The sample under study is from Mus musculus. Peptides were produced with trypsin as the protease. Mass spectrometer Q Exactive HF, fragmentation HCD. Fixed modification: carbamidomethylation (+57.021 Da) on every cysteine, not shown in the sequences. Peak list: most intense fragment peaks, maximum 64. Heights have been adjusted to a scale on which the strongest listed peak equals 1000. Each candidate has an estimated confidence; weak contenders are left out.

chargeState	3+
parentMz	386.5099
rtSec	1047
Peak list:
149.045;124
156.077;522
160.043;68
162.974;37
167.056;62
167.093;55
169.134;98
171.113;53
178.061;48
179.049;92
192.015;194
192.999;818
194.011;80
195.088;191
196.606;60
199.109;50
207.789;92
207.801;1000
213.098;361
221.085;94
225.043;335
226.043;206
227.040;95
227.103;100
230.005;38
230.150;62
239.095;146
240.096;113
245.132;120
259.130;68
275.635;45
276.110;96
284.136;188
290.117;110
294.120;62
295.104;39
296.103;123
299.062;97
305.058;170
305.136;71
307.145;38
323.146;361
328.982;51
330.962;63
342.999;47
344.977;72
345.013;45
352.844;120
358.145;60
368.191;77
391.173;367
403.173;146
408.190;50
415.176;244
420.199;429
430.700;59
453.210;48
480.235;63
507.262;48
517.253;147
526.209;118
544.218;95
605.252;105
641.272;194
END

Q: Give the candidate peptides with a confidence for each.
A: GHQPPPEMAGH
Assignment confidence: 99%
Not ruled out: nothing close

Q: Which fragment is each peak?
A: 156.077 [y1], 213.098 [y2], 284.136 [y3], 415.176 [y4], 544.218 [y5], 641.272 [y6], 195.088 [b2], 323.146 [b3], 420.199 [b4], 517.253 [b5], 259.130 [b5 2+], 526.209 [y5-H2O], 305.136 [b3-H2O], 403.173 [b4-NH3], 167.093 [a2], 358.145 [internal-PEM]

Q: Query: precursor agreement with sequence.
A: A theoretical m/z of 386.5101 puts the error at -0.4 ppm.

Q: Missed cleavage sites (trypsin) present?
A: None.